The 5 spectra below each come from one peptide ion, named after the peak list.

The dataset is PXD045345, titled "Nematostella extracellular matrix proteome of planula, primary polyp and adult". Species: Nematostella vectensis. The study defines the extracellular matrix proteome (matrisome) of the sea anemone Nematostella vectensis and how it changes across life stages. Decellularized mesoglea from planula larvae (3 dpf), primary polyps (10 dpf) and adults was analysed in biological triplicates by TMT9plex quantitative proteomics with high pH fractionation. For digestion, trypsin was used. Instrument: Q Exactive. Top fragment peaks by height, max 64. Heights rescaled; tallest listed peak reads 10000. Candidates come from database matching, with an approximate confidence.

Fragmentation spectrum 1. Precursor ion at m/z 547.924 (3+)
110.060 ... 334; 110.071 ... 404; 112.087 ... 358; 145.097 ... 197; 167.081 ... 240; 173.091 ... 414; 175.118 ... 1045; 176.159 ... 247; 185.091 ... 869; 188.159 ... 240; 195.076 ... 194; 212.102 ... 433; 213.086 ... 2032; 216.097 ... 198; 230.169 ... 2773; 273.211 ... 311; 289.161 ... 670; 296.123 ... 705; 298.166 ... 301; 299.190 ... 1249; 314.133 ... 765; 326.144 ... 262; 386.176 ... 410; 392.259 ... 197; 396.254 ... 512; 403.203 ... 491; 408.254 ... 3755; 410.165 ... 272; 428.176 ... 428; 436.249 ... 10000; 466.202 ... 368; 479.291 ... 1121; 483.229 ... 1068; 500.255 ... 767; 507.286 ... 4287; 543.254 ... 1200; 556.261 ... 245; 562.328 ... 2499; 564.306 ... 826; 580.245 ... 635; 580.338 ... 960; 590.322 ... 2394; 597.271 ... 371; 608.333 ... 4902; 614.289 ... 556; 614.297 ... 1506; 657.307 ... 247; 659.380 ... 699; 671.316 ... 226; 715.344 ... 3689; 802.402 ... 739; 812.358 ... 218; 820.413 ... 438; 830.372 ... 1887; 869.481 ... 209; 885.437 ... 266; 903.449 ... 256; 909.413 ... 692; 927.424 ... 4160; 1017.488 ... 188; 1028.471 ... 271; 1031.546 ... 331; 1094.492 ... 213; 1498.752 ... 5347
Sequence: [+229.1629]-C[+57.0215]H[+15.9949]ATPDTNPNNR [highly likely]
Taxon: Nematostella vectensis
Peaks accounted for:
110.060 ... 334 [unknown]; 110.071 ... 404 [immonium H]; 112.087 ... 358 [immonium R-NH3]; 145.097 ... 197 [unknown]; 167.081 ... 240 [unknown]; 173.091 ... 414 [unknown]; 175.118 ... 1045 [y1]; 176.159 ... 247 [unknown]; 185.091 ... 869 [unknown]; 188.159 ... 240 [unknown]; 195.076 ... 194 [unknown]; 212.102 ... 433 [unknown]; 213.086 ... 2032 [unknown]; 216.097 ... 198 [unknown]; 230.169 ... 2773 [tag ion]; 273.211 ... 311 [unknown]; 289.161 ... 670 [y2]; 296.123 ... 705 [TPD-H2O internal]; 298.166 ... 301 [unknown]; 299.190 ... 1249 [unknown]; 314.133 ... 765 [TPD internal]; 326.144 ... 262 [H[+15.9949]AT internal]; 386.176 ... 410 [y3-NH3]; 392.259 ... 197 [unknown]; 396.254 ... 512 [unknown]; 403.203 ... 491 [y3]; 408.254 ... 3755 [unknown]; 410.165 ... 272 [unknown]; 428.176 ... 428 [PDTN internal]; 436.249 ... 10000 [unknown]; 466.202 ... 368 [unknown]; 479.291 ... 1121 [unknown]; 483.229 ... 1068 [y4-NH3]; 500.255 ... 767 [y4]; 507.286 ... 4287 [unknown]; 543.254 ... 1200 [b2]; 556.261 ... 245 [unknown]; 562.328 ... 2499 [unknown]; 564.306 ... 826 [unknown]; 580.245 ... 635 [unknown]; 580.338 ... 960 [unknown]; 590.322 ... 2394 [unknown]; 597.271 ... 371 [y5-NH3]; 608.333 ... 4902 [unknown]; 614.289 ... 556 [b3]; 614.297 ... 1506 [y5]; 657.307 ... 247 [unknown]; 659.380 ... 699 [unknown]; 671.316 ... 226 [unknown]; 715.344 ... 3689 [unknown]; 802.402 ... 739 [unknown]; 812.358 ... 218 [y7-H2O]; 820.413 ... 438 [unknown]; 830.372 ... 1887 [y7]; 869.481 ... 209 [unknown]; 885.437 ... 266 [unknown]; 903.449 ... 256 [unknown]; 909.413 ... 692 [b6-H2O]; 927.424 ... 4160 [b6]; 1017.488 ... 188 [unknown]; 1028.471 ... 271 [b7]; 1031.546 ... 331 [unknown]; 1094.492 ... 213 [unknown]; 1498.752 ... 5347 [unknown]

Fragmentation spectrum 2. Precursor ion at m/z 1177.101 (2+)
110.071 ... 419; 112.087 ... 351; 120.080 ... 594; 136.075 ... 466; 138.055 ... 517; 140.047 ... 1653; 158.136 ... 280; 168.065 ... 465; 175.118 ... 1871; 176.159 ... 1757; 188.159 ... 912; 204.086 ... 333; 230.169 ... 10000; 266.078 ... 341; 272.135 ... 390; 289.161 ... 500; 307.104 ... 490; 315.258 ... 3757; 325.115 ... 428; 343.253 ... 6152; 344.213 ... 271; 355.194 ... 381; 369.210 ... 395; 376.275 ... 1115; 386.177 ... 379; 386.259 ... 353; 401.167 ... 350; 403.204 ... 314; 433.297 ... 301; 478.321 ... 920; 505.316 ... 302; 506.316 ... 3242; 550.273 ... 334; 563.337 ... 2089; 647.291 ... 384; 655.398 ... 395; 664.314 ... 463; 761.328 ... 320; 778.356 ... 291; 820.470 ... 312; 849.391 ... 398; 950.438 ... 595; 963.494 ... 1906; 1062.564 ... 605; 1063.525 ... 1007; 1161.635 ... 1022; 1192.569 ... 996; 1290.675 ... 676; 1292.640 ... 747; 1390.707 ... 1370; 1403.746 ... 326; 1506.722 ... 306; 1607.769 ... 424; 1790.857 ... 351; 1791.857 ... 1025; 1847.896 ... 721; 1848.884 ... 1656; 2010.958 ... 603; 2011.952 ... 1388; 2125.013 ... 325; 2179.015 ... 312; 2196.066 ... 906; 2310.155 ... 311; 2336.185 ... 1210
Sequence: [+229.1629]-LYGPSTDVVELTANNFNNR [almost certain]
Taxon: Nematostella vectensis
Peaks accounted for:
110.071 ... 419 [unknown]; 112.087 ... 351 [immonium R-NH3]; 120.080 ... 594 [immonium F]; 136.075 ... 466 [immonium Y]; 138.055 ... 517 [unknown]; 140.047 ... 1653 [unknown]; 158.136 ... 280 [unknown]; 168.065 ... 465 [unknown]; 175.118 ... 1871 [y1]; 176.159 ... 1757 [unknown]; 188.159 ... 912 [unknown]; 204.086 ... 333 [unknown]; 230.169 ... 10000 [tag ion]; 266.078 ... 341 [unknown]; 272.135 ... 390 [y2-NH3]; 289.161 ... 500 [y2]; 307.104 ... 490 [unknown]; 315.258 ... 3757 [a1]; 325.115 ... 428 [unknown]; 343.253 ... 6152 [b1]; 344.213 ... 271 [unknown]; 355.194 ... 381 [unknown]; 369.210 ... 395 [unknown]; 376.275 ... 1115 [unknown]; 386.177 ... 379 [y3-NH3]; 386.259 ... 353 [unknown]; 401.167 ... 350 [PSTD internal]; 403.204 ... 314 [y3]; 433.297 ... 301 [unknown]; 478.321 ... 920 [a2]; 505.316 ... 302 [unknown]; 506.316 ... 3242 [b2]; 550.273 ... 334 [y4]; 563.337 ... 2089 [b3]; 647.291 ... 384 [y5-NH3]; 655.398 ... 395 [unknown]; 664.314 ... 463 [y5]; 761.328 ... 320 [y6-NH3]; 778.356 ... 291 [y6]; 820.470 ... 312 [unknown]; 849.391 ... 398 [y7]; 950.438 ... 595 [y8]; 963.494 ... 1906 [b7]; 1062.564 ... 605 [b8]; 1063.525 ... 1007 [y9]; 1161.635 ... 1022 [b9]; 1192.569 ... 996 [y10]; 1290.675 ... 676 [b10]; 1292.640 ... 747 [unknown]; 1390.707 ... 1370 [y12]; 1403.746 ... 326 [b11]; 1506.722 ... 306 [unknown]; 1607.769 ... 424 [unknown]; 1790.857 ... 351 [y16]; 1791.857 ... 1025 [unknown]; 1847.896 ... 721 [y17]; 1848.884 ... 1656 [unknown]; 2010.958 ... 603 [y18]; 2011.952 ... 1388 [y18 13C]; 2125.013 ... 325 [unknown]; 2179.015 ... 312 [unknown]; 2196.066 ... 906 [unknown]; 2310.155 ... 311 [unknown]; 2336.185 ... 1210 [unknown]

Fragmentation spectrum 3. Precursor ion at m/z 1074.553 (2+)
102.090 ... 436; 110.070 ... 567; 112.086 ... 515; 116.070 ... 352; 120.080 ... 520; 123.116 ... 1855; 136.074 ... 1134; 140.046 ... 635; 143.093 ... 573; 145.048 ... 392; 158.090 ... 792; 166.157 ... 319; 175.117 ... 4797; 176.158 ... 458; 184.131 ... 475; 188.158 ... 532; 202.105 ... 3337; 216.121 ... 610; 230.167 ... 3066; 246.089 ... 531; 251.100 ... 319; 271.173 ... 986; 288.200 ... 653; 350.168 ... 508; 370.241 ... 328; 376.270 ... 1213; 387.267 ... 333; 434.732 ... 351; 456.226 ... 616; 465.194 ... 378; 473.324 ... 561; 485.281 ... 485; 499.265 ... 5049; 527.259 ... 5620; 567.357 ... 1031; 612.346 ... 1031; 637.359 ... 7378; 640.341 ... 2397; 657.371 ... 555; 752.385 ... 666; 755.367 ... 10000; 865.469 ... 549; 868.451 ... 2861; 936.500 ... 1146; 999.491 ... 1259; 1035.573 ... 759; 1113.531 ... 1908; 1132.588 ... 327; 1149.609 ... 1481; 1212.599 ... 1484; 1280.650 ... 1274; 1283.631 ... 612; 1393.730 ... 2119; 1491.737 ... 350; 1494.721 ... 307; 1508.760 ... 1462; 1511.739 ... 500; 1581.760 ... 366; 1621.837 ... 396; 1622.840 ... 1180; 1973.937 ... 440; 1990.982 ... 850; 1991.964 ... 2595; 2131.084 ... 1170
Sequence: [+229.1629]-D[-18.0106]EAIDLMNVALDSYVIR [highly likely]
Taxon: Nematostella vectensis
Peaks accounted for:
102.090 ... 436 [unknown]; 110.070 ... 567 [unknown]; 112.086 ... 515 [immonium R-NH3]; 116.070 ... 352 [unknown]; 120.080 ... 520 [unknown]; 123.116 ... 1855 [unknown]; 136.074 ... 1134 [immonium Y]; 140.046 ... 635 [unknown]; 143.093 ... 573 [unknown]; 145.048 ... 392 [unknown]; 158.090 ... 792 [y1-NH3]; 166.157 ... 319 [unknown]; 175.117 ... 4797 [y1]; 176.158 ... 458 [unknown]; 184.131 ... 475 [unknown]; 188.158 ... 532 [unknown]; 202.105 ... 3337 [unknown]; 216.121 ... 610 [unknown]; 230.167 ... 3066 [tag ion]; 246.089 ... 531 [MN internal]; 251.100 ... 319 [SY internal]; 271.173 ... 986 [y2-NH3]; 288.200 ... 653 [y2]; 350.168 ... 508 [SYV internal]; 370.241 ... 328 [y3-NH3]; 376.270 ... 1213 [unknown]; 387.267 ... 333 [y3]; 434.732 ... 351 [unknown]; 456.226 ... 616 [b2]; 465.194 ... 378 [DSYV internal]; 473.324 ... 561 [unknown]; 485.281 ... 485 [unknown]; 499.265 ... 5049 [a3]; 527.259 ... 5620 [b3]; 567.357 ... 1031 [unknown]; 612.346 ... 1031 [a4]; 637.359 ... 7378 [y5]; 640.341 ... 2397 [b4]; 657.371 ... 555 [unknown]; 752.385 ... 666 [y6]; 755.367 ... 10000 [b5]; 865.469 ... 549 [y7]; 868.451 ... 2861 [b6]; 936.500 ... 1146 [y8]; 999.491 ... 1259 [b7]; 1035.573 ... 759 [y9]; 1113.531 ... 1908 [b8]; 1132.588 ... 327 [y10-NH3]; 1149.609 ... 1481 [y10]; 1212.599 ... 1484 [b9]; 1280.650 ... 1274 [y11]; 1283.631 ... 612 [b10]; 1393.730 ... 2119 [y12]; 1491.737 ... 350 [y13-NH3]; 1494.721 ... 307 [b12-NH3]; 1508.760 ... 1462 [y13]; 1511.739 ... 500 [b12]; 1581.760 ... 366 [b13-NH3]; 1621.837 ... 396 [y14]; 1622.840 ... 1180 [unknown]; 1973.937 ... 440 [unknown]; 1990.982 ... 850 [unknown]; 1991.964 ... 2595 [unknown]; 2131.084 ... 1170 [unknown]

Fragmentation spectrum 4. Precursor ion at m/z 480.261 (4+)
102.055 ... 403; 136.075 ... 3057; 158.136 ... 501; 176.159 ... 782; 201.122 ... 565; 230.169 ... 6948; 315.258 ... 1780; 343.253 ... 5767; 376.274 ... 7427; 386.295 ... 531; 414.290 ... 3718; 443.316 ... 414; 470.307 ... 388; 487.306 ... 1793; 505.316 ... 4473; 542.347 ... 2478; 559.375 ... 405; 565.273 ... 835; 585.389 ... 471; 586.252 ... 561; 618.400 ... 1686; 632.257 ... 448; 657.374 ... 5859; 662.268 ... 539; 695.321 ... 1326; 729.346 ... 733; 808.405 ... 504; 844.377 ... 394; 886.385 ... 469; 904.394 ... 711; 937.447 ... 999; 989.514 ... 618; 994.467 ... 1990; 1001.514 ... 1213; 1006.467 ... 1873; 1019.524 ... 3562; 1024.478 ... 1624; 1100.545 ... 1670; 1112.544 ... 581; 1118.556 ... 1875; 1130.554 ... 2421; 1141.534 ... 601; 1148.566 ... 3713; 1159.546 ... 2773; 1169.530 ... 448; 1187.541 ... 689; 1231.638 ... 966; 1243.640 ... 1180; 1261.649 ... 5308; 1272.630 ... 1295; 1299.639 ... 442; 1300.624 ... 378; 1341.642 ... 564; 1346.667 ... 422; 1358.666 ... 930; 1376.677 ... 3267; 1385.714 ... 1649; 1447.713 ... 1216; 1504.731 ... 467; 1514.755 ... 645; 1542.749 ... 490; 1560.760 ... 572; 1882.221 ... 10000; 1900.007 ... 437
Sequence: [+229.1629]-LAGADIESYLLEK[+229.1629] + a calcium ion in place of two protons (+37.947 Da) (site open) [highly likely]
Peaks accounted for:
102.055 ... 403 [immonium E]; 136.075 ... 3057 [immonium Y]; 158.136 ... 501 [unknown]; 176.159 ... 782 [unknown]; 201.122 ... 565 [unknown]; 230.169 ... 6948 [tag ion]; 315.258 ... 1780 [a1]; 343.253 ... 5767 [b1]; 376.274 ... 7427 [y1]; 386.295 ... 531 [a2]; 414.290 ... 3718 [b2]; 443.316 ... 414 [a3]; 470.307 ... 388 [unknown]; 487.306 ... 1793 [y2-H2O]; 505.316 ... 4473 [y2]; 542.347 ... 2478 [b4]; 559.375 ... 405 [unknown]; 565.273 ... 835 [unknown]; 585.389 ... 471 [unknown]; 586.252 ... 561 [unknown]; 618.400 ... 1686 [y3]; 632.257 ... 448 [unknown]; 657.374 ... 5859 [b5]; 662.268 ... 539 [unknown]; 695.321 ... 1326 [unknown]; 729.346 ... 733 [unknown]; 808.405 ... 504 [unknown]; 844.377 ... 394 [unknown]; 886.385 ... 469 [unknown]; 904.394 ... 711 [unknown]; 937.447 ... 999 [b7]; 989.514 ... 618 [unknown]; 994.467 ... 1990 [unknown]; 1001.514 ... 1213 [unknown]; 1006.467 ... 1873 [b8-H2O]; 1019.524 ... 3562 [unknown]; 1024.478 ... 1624 [b8]; 1100.545 ... 1670 [unknown]; 1112.544 ... 581 [unknown]; 1118.556 ... 1875 [unknown]; 1130.554 ... 2421 [y7-H2O]; 1141.534 ... 601 [unknown]; 1148.566 ... 3713 [y7]; 1159.546 ... 2773 [a9]; 1169.530 ... 448 [b9-H2O]; 1187.541 ... 689 [b9]; 1231.638 ... 966 [unknown]; 1243.640 ... 1180 [y8-H2O]; 1261.649 ... 5308 [y8]; 1272.630 ... 1295 [a10]; 1299.639 ... 442 [unknown]; 1300.624 ... 378 [b10]; 1341.642 ... 564 [unknown]; 1346.667 ... 422 [unknown]; 1358.666 ... 930 [y9-H2O]; 1376.677 ... 3267 [y9]; 1385.714 ... 1649 [unknown]; 1447.713 ... 1216 [y10]; 1504.731 ... 467 [y11]; 1514.755 ... 645 [a12]; 1542.749 ... 490 [b12]; 1560.760 ... 572 [unknown]; 1882.221 ... 10000 [unknown]; 1900.007 ... 437 [unknown]

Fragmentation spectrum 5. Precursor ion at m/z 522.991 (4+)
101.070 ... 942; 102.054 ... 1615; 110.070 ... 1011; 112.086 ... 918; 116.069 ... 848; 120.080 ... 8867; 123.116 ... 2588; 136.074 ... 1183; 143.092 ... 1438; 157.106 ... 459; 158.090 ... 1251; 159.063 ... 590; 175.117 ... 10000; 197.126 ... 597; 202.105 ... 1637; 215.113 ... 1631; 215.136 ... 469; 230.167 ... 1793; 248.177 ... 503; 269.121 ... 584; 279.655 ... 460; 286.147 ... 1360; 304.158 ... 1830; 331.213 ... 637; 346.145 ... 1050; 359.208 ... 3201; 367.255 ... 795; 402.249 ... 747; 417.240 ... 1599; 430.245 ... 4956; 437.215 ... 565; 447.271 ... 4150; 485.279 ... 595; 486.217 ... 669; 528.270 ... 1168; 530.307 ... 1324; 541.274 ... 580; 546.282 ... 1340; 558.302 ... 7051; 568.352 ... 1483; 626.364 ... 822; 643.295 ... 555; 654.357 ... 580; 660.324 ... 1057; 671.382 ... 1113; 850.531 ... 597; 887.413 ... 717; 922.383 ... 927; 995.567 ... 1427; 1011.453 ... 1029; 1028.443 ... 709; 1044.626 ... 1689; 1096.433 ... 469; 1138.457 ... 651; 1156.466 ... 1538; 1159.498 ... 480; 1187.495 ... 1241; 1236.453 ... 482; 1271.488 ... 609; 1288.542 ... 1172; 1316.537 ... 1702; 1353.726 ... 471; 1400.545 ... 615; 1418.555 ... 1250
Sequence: [+229.1629]-EAQLFDSEELNEIER with a calcium ion in place of two protons (+37.947 Da) (unlocalised) [highly likely]
Taxon: Nematostella vectensis
Peaks accounted for:
101.070 ... 942 [immonium Q]; 102.054 ... 1615 [immonium E]; 110.070 ... 1011 [unknown]; 112.086 ... 918 [immonium R-NH3]; 116.069 ... 848 [unknown]; 120.080 ... 8867 [immonium F]; 123.116 ... 2588 [unknown]; 136.074 ... 1183 [unknown]; 143.092 ... 1438 [unknown]; 157.106 ... 459 [y1-H2O]; 158.090 ... 1251 [y1-NH3]; 159.063 ... 590 [unknown]; 175.117 ... 10000 [y1]; 197.126 ... 597 [unknown]; 202.105 ... 1637 [unknown]; 215.113 ... 1631 [unknown]; 215.136 ... 469 [unknown]; 230.167 ... 1793 [tag ion]; 248.177 ... 503 [unknown]; 269.121 ... 584 [unknown]; 279.655 ... 460 [unknown]; 286.147 ... 1360 [y2-H2O]; 304.158 ... 1830 [y2]; 331.213 ... 637 [a1]; 346.145 ... 1050 [unknown]; 359.208 ... 3201 [b1]; 367.255 ... 795 [unknown]; 402.249 ... 747 [a2]; 417.240 ... 1599 [y3]; 430.245 ... 4956 [b2]; 437.215 ... 565 [unknown]; 447.271 ... 4150 [unknown]; 485.279 ... 595 [unknown]; 486.217 ... 669 [EELN internal]; 528.270 ... 1168 [y4-H2O]; 530.307 ... 1324 [a3]; 541.274 ... 580 [b3-NH3]; 546.282 ... 1340 [y4]; 558.302 ... 7051 [b3]; 568.352 ... 1483 [unknown]; 626.364 ... 822 [unknown]; 643.295 ... 555 [y5-NH3]; 654.357 ... 580 [b4-NH3]; 660.324 ... 1057 [y5]; 671.382 ... 1113 [b4]; 850.531 ... 597 [unknown]; 887.413 ... 717 [unknown]; 922.383 ... 927 [unknown]; 995.567 ... 1427 [unknown]; 1011.453 ... 1029 [unknown]; 1028.443 ... 709 [unknown]; 1044.626 ... 1689 [unknown]; 1096.433 ... 469 [unknown]; 1138.457 ... 651 [unknown]; 1156.466 ... 1538 [unknown]; 1159.498 ... 480 [a8]; 1187.495 ... 1241 [b8]; 1236.453 ... 482 [unknown]; 1271.488 ... 609 [y10]; 1288.542 ... 1172 [a9]; 1316.537 ... 1702 [b9]; 1353.726 ... 471 [unknown]; 1400.545 ... 615 [y11-H2O]; 1418.555 ... 1250 [y11]